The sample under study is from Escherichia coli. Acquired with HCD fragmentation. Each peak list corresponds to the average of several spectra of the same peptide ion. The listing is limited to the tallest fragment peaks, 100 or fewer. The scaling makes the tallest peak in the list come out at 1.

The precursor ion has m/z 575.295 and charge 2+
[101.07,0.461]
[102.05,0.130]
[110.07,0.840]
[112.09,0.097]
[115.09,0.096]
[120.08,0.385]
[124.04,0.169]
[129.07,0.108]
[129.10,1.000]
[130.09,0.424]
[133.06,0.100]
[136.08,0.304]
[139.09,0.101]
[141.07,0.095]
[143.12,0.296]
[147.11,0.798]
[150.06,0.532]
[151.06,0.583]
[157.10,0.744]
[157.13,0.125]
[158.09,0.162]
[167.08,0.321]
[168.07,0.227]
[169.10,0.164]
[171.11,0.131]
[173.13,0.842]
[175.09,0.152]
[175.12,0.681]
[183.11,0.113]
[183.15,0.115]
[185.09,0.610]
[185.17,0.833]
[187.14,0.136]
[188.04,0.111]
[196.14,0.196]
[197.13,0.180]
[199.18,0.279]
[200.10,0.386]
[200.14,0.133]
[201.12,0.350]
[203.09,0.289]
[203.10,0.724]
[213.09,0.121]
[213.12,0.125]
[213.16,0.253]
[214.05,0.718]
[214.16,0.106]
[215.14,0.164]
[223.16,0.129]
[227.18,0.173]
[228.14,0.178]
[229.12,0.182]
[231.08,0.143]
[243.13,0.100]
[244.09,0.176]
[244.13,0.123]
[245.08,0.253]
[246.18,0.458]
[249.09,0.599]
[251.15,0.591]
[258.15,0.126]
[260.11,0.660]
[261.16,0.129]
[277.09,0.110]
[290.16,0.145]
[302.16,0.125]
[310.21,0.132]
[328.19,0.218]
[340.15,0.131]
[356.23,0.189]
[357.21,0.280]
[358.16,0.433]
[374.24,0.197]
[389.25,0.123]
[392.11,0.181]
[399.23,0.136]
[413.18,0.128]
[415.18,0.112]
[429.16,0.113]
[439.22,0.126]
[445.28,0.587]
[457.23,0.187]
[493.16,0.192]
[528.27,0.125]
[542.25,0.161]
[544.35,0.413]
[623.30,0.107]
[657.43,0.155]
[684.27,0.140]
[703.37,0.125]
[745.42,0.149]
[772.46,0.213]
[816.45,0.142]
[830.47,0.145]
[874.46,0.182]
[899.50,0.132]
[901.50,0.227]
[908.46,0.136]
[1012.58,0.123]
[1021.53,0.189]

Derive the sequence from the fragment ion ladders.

The 2+ precursor ion, m/z 575.295, has neutral mass 1148.575 Da.

y series, reading in from the C-terminus, initial value water plus a proton (19.018):
y1 147.11: +128.09 = K
y2 246.18: +99.07 = V
y3 374.24: +128.06 = Q
y4 445.28: +71.04 = A
y5 544.35: +99.07 = V
y6 657.43: +113.08 = L/I
y7 772.46: +115.03 = D
y8 901.50: +129.04 = E
Final y -> MH+: 248.08 = perhaps M(+15.99) + T (order unknown)

Beginning at a proton (1.007), read the b ions from the N-terminus:
b2 249.09: +248.08 = perhaps M(+15.99) + T (order unknown)
b4 493.16: +244.07 = perhaps D + E, or M(+15.99) + P (order unknown)

Putting the steps together: [248.08 Da]EDLVAQVK. This is not a full sequence. I and L are not distinguished.

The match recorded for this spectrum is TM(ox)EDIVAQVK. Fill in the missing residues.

248.08 = TM(ox) (calculated 248.083)
Total: 1148.575 Da calculated, 1148.575 Da from the precursor.

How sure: 99%
Fragment assignments:
* 101.07 = imm. Q
* 102.05 = imm. E
* 129.10 = y1-H2O
* 130.09 = y1-NH3
* 147.11 = y1
* 185.09 = b2-CH4SO
* 231.08 = b2-H2O
* 246.18 = y2
* 249.09 = b2
* 356.23 = y3-H2O
* 357.21 = y3-NH3
* 374.24 = y3
* 429.16 = b4-CH4SO
* 445.28 = y4
* 493.16 = b4
* 542.25 = b5-CH4SO
* 544.35 = y5
* 657.43 = y6
* 772.46 = y7
* 901.50 = y8